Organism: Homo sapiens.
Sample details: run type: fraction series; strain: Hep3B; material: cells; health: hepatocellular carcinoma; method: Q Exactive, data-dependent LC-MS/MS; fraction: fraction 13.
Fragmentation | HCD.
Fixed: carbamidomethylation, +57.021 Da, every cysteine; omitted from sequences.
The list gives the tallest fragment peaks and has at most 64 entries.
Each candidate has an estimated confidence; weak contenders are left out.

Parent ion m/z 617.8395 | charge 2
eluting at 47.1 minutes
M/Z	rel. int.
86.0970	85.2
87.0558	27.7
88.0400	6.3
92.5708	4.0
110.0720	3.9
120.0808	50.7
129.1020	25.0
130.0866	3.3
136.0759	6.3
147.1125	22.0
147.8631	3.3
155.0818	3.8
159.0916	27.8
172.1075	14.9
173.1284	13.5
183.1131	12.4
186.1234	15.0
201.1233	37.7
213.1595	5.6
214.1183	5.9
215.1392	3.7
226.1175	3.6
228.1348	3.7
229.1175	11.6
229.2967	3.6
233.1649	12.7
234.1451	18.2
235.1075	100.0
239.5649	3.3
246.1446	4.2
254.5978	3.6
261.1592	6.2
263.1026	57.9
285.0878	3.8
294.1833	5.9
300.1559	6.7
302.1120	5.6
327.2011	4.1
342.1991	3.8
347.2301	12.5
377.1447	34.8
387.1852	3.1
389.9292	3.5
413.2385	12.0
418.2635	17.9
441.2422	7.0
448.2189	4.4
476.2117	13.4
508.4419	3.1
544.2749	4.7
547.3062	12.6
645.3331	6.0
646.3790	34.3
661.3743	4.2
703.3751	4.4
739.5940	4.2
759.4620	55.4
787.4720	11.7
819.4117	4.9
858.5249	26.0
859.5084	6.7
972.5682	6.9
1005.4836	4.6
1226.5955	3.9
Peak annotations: y1 at 147.1125, y2 at 234.1451, y3 at 347.2301, y4 at 418.2635, y5 at 547.3062, y6 at 646.3790, y7 at 759.4620, y8 at 858.5249, y9 at 972.5682, b2 at 263.1026, b3 at 377.1447, b4 at 476.2117, y1-H2O at 129.1020, y1-NH3 at 130.0866, a1 at 88.0400, a2 at 235.1075, a4 at 448.2189, internal LS-CO at 173.1284, internal LS-H2O at 183.1131, internal NV-CO at 186.1234, internal LS at 201.1233, internal VI at 213.1595, internal NV at 214.1183, internal VE at 229.1175, internal VEA at 300.1559, internal NVI at 327.2011, internal IVE at 342.1991, internal IVEA at 413.2385, Imm-L/I at 86.0970, Imm-N at 87.0558, Imm-F at 120.0808
First choice: DFNVIVEALSK
Estimated confidence: 0.99
Other candidates: nothing close
Modifications: none
Calculated mass: 1233.6605 Da
Error: +3.2 ppm
Intensity explained: 79%
Protein match: Lupus La protein (SSB, P05455)
Organism: Homo sapiens